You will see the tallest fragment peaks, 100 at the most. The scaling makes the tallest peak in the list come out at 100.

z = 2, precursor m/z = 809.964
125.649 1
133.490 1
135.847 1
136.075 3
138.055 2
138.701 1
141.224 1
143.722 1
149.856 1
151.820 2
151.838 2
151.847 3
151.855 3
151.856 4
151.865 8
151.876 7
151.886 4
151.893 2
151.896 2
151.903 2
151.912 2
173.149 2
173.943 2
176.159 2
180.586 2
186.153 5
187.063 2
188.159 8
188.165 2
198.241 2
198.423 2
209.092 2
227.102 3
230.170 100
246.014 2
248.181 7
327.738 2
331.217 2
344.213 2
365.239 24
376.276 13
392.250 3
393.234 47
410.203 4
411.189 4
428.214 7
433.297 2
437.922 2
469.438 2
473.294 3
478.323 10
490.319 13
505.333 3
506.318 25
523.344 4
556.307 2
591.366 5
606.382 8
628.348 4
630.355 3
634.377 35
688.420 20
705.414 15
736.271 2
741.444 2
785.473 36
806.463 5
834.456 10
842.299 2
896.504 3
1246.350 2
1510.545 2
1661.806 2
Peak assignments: 376.276 = y1 +K[TMT6plex]; 490.319 = y2 +N; 591.366 = y3 +T; 688.420 = y4 +P; 785.473 = y5 +P; 393.234 = b1 +[TMT6plex]-Y; 506.318 = b2 +I; 634.377 = b3 +Q; 705.414 = b4 +A; 834.456 = b5 +E; 473.294 = y2-NH3; 896.504 = y6-H2O; 365.239 = a1; 478.323 = a2; 606.382 = a3; 806.463 = a5; 209.092 = internal EP-H2O; 227.102 = internal EP; 410.203 = internal PPTN; 136.075 = immonium Y; 230.170 = tag ion
Sequence: [TMT6plex]-YIQAEPPTNK[TMT6plex] (firm, 99%)
Modifications: a TMT 6/10/11-plex tag on the N-terminus and a TMT 6/10/11-plex tag on K10; Calculated mass: 1617.9132 Da; Cleavages seen: 9 of 9; Species: Rattus norvegicus

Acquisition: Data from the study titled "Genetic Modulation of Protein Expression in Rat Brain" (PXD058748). The sample under study is from Rattus norvegicus. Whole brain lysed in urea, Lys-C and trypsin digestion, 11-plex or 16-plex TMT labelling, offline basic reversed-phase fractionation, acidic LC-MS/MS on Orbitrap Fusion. Sample details: material: whole brain. Proteins were subjected to digestion with trypsin. Data were collected with HCD fragmentation on Orbitrap Fusion.